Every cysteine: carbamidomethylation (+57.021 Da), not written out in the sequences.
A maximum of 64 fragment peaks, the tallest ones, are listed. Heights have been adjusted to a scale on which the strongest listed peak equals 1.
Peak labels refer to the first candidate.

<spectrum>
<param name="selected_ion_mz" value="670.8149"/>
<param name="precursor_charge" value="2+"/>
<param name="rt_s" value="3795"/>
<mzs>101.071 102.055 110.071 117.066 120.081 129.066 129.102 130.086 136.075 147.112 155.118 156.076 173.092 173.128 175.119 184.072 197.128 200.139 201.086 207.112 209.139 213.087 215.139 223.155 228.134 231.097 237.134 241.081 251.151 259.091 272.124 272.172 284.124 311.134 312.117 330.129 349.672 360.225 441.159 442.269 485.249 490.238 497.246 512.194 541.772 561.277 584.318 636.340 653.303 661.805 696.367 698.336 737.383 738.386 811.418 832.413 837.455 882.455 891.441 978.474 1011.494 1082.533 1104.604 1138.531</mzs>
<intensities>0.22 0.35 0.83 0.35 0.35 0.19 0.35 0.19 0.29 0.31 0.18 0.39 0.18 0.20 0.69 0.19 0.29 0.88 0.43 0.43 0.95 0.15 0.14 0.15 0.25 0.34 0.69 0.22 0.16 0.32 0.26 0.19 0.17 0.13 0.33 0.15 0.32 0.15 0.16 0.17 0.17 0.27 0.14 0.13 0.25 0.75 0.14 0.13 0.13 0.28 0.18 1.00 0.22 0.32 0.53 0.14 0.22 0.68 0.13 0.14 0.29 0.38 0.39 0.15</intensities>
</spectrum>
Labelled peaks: 175.119 -> y1, 490.238 -> y3, 561.277 -> y4, 698.336 -> y5, 349.672 -> y5^2, 811.418 -> y6, 882.455 -> y7, 1011.494 -> y8, 1082.533 -> y9, 541.772 -> y9^2, 259.091 -> b2, 330.129 -> b3, 497.246 -> y8-H2O^2, 241.081 -> b2-H2O, 312.117 -> b3-H2O, 441.159 -> b4-H2O, 512.194 -> b5-H2O, 102.055 -> a1, 231.097 -> a2, 661.805 -> prec-H2O^2, 173.092 -> int EA-CO, 201.086 -> int EA, 223.155 -> int LH-CO, 251.151 -> int LH, 272.124 -> int AEA, 110.071 -> immonium H
Best match: EEAEALHAWER
Est. probability: 99%
Molecular formula: C58H85N17O20 | Theoretical neutral mass: 1339.6157 Da | Precursor error: -0.3 ppm | Intensity explained: 48% | Backbone bonds with an ion: 8 of 10 | Residues the ladder does not order: W9-E10

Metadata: Species of origin: Mus musculus. Protein cleavage by trypsin. Mass spectrometer: Q Exactive Plus. Fragmentation method: HCD.